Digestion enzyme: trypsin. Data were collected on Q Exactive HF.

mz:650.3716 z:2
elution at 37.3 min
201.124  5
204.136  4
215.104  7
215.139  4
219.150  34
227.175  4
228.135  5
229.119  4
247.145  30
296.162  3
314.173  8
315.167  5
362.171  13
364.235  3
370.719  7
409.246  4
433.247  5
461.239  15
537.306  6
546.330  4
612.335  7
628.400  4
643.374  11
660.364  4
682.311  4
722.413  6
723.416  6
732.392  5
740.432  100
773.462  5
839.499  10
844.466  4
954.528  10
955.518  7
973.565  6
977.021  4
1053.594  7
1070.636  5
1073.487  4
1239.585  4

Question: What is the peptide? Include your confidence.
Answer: VFVDVPPTLQGK [99%]

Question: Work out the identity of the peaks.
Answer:
  204.136 y2
  546.330 y5
  643.374 y6
  740.432 y7
  370.719 y7++
  839.499 y8
  954.528 y9
  1053.594 y10
  247.145 b2
  461.239 b4
  315.167 y3-NH3
  722.413 y7-H2O
  219.150 a2
  433.247 a4
  215.104 internal VD
  215.139 internal TL
  296.162 internal PPT
  314.173 internal VDV
  362.171 internal FVD
  409.246 internal PPTL
  537.306 internal PPTLQ

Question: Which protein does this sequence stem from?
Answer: Hemocytin (LOC113515727, A0ABM3N1K1), residues 877 to 888.